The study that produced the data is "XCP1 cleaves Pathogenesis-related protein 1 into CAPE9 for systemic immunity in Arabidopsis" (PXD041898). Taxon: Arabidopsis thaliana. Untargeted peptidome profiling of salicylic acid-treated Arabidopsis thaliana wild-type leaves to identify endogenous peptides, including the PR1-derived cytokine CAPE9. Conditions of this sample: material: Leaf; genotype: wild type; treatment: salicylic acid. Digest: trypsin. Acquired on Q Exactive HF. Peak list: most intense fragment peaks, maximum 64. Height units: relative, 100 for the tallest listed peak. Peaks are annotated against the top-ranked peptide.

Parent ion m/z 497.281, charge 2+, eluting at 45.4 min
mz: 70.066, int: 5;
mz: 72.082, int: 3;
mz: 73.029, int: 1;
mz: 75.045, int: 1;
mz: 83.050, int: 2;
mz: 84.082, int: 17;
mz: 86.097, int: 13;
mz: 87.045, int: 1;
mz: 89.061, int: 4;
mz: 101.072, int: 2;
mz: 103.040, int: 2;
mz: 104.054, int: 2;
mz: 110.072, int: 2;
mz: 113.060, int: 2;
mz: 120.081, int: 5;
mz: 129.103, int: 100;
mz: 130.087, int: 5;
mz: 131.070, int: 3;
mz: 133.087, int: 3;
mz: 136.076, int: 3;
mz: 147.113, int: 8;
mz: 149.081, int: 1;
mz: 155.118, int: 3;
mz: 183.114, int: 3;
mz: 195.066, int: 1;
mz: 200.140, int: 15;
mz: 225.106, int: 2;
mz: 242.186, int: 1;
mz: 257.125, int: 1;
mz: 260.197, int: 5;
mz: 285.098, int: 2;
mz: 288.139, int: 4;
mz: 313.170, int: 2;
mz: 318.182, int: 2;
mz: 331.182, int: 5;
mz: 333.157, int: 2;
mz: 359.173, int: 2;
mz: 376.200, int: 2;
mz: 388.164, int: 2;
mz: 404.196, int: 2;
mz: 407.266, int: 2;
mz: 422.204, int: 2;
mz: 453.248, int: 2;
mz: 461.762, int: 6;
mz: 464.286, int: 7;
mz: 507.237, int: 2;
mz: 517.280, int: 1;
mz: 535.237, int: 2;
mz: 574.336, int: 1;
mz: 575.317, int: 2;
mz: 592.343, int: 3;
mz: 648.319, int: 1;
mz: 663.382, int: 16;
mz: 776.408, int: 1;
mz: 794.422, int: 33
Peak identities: 129.103 y(1)-H2O, 794.422 y(7), 84.082 K-NH3 immonium, 663.382 y(6), 200.140 b(2), 86.097 L/I immonium, 147.113 y(1), 464.286 y(4), 461.762 y(8)++, 120.081 F immonium, 130.087 y(1)-NH3, 260.197 y(2), 331.182 b(3), 592.343 y(5), 183.114 b(2)-NH3, 575.317 y(5)-NH3, 104.054 M immonium, 333.157 int QGF, 407.266 y(3), 453.248 y(8)-NH3++, 313.170 b(3)-H2O, 359.173 b(7)-NH3++, 318.182 int GFL, 101.072 Q immonium, 388.164 int MAQG, 242.186 y(2)-H2O, 257.125 b(5)-NH3++
First choice: AKMAQGFLK (confident)
Backbone bonds with an ion: 8 of 8 | Stretches of unproven order: none